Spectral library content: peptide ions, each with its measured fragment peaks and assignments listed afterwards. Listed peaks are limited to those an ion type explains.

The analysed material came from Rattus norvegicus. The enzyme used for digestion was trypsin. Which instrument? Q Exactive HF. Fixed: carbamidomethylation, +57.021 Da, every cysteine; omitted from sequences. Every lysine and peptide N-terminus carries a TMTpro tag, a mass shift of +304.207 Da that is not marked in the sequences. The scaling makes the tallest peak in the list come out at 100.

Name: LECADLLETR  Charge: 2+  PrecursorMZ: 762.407
1523.8044[100.0] precursor
1248.6479[4.0] b8
1119.6045[3.6] b7
1106.5125[8.3] y9
1006.5201[11.3] b6
977.4715[8.7] y8
893.4347[26.1] b5
817.4416[3.0] y7
631.3775[40.3] y5
547.3407[7.0] b2
418.2984[14.0] b1
390.3035[5.8] a1
305.2144[12.0] whole tag
276.1665[23.0] y2
259.1400[3.2] y2-NH3
175.1188[10.9] y1
158.0923[3.0] y1-NH3
Certainty: 99%

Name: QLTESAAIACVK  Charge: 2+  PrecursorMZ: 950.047
1899.0842[100.0] precursor
1466.8190[7.1] y11
1448.7748[4.6] b11
1353.7362[7.4] y10
1349.7045[6.3] b10
1252.6882[4.9] y9
1189.6740[13.6] b9
1123.6462[9.2] y8
1118.6371[23.5] b8
1036.6141[6.2] y7
1005.5526[33.3] b7
965.5773[10.2] y6
934.5156[15.7] b6
916.5052[6.4] b6-H2O
906.5209[2.5] a6
894.5392[11.0] y5
863.4783[10.9] b5
781.4553[26.8] y4
776.4464[13.0] b4
710.4184[16.9] y3
647.4044[8.0] b3
550.3879[7.7] y2
546.3568[10.5] b2
518.3619[2.5] a2
451.3195[20.6] y1
433.2725[20.2] b1
405.2776[3.6] a1
305.2141[6.3] whole tag
Certainty: 99%

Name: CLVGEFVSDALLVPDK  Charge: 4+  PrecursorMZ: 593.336
1382.6949[5.2] b10
1311.6564[2.6] b9
1293.6490[1.8] b9-H2O
1109.5973[14.8] b7
1010.5289[38.3] b6
982.5349[2.8] a6
875.5524[1.6] y5
863.4603[49.6] b5
835.4658[3.4] a5
762.4673[7.6] y4
734.4183[16.6] b4
677.3968[30.3] b3
663.3991[100.0] y3
649.4018[3.9] a3
645.3888[1.7] y3-H2O
578.3282[31.9] b2
566.3463[22.5] y2
550.3338[4.0] a2
465.2442[22.5] b1
451.3195[20.2] y1
449.2026[2.1] FVSD internal
387.1867[4.4] SDAL internal
373.1713[2.1] VSDA internal
334.1396[2.7] GEF internal
305.2142[2.5] whole tag
300.1552[2.1] DAL internal
274.1032[5.5] SDA internal
247.1438[1.9] FV internal
219.1489[2.1] FV-CO internal
213.0868[1.9] PD internal
203.0660[1.7] SD internal
187.0711[6.1] GE internal
185.0918[2.6] PD-CO internal
120.0806[28.8] imm. F
Certainty: 99%